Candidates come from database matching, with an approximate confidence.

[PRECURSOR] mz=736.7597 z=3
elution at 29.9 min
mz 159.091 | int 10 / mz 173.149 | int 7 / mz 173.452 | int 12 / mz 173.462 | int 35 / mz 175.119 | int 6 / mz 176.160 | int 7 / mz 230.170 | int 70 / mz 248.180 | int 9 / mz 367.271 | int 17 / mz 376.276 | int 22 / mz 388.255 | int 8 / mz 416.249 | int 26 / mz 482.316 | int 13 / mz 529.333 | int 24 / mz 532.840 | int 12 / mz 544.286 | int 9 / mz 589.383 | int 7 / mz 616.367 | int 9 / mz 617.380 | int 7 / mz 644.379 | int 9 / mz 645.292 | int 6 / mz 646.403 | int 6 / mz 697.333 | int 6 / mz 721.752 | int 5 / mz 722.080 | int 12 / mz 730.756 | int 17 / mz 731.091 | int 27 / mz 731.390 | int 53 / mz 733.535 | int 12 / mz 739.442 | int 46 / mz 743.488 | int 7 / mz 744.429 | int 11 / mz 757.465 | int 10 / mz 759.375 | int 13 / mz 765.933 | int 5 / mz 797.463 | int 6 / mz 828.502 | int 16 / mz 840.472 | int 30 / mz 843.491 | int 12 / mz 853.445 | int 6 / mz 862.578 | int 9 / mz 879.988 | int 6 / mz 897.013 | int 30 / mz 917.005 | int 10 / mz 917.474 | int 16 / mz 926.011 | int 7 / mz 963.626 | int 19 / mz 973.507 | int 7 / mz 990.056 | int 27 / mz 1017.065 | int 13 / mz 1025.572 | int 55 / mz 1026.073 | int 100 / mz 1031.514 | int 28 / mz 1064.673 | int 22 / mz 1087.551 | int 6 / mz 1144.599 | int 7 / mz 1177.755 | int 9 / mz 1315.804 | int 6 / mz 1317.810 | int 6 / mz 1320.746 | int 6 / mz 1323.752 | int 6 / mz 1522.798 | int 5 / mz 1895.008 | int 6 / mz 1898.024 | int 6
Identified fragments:
mz,ion
159.091,imm. W
230.170,cleaved tag
367.271,y2^2
376.276,y1
388.255,a1
416.249,b1
482.316,y4^2
529.333,b2
532.840,y5^2
589.383,y6^2
616.367,b3
646.403,y7^2
730.756,parent-18^3
731.091,parent-17^3
731.390,b4
733.535,y2
739.442,y8^2
840.472,y10^2
862.578,y3
897.013,y11^2
917.005,b11^2
917.474,b5
963.626,y4
1031.514,b6
1064.673,y5
1144.599,b7
1177.755,y6
Proposed peptide: [+229.1629]-WISDWNLTTEK[+229.1629]K[+229.1629] (high, 99%)
Formula: C94[13C]12H165N20[15N]3O27 | Calculated mass: 2207.2559 Da | Explained intensity: 54% | Species: Homo sapiens

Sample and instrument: Sample source (organism): Homo sapiens. The sample: material: sperm from semen; clinical group: normal. Enzymatic digestion was performed using trypsin. Instrument and fragmentation method: Orbitrap Fusion, HCD.